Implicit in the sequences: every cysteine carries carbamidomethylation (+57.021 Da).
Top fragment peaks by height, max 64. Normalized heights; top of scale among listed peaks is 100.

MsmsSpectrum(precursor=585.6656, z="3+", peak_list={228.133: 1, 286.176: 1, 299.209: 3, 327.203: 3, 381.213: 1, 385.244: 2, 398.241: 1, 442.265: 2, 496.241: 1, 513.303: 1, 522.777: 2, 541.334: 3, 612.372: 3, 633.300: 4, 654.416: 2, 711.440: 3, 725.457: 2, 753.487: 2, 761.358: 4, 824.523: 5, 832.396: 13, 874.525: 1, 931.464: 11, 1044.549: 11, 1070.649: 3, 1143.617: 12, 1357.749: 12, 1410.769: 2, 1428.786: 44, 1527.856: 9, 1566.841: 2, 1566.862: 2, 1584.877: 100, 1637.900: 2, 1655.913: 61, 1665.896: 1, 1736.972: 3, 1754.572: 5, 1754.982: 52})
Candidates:
1. VAGVAK[hydroxyisobutyryl]VLVAQHDAYK 0.90
Modified residues: hydroxyisobutyrylation on K6 | Theoretical neutral mass: 1753.9727 Da | Mass error: +1.3 ppm | Intensity explained: 93% | Bond coverage: 13 of 15 | Organism: Mus musculus | Measured neutral mass: 1753.975 Da | Order not fixed by the main ion series: A14-K16
Marked peaks:
228.133: b3+
286.176: internal AK[hydroxyisobutyryl]
299.209: a4+
327.203: b4+
381.213: y3+
385.244: internal VAK[hydroxyisobutyryl]
398.241: b5+
442.265: internal GVAK[hydroxyisobutyryl]
496.241: y4+
522.777: y9++
612.372: b6+
633.300: y5+
711.440: b7+
761.358: y6+
824.523: b8+
832.396: y7+
931.464: y8+
1044.549: y9+
1143.617: y10+
1357.749: y11+
1410.769: y12-H2O+
1428.786: y12+
1527.856: y13+
1566.862: y14-H2O+
1584.877: y14+
1637.900: y15-H2O+
1655.913: y15+
1754.982: p+

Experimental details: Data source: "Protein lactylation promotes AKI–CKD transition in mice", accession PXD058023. The sample originates from Mus musculus. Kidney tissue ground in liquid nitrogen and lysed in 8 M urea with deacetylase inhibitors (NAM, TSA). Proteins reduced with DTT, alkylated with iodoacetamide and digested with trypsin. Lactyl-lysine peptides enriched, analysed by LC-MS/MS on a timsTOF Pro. Recorded for this sample: material: kidney. The digest was prepared with trypsin. For these measurements the instrument was timsTOF Pro. Where isotope peaks gave a fragment's charge, it was converted to its singly charged m/z.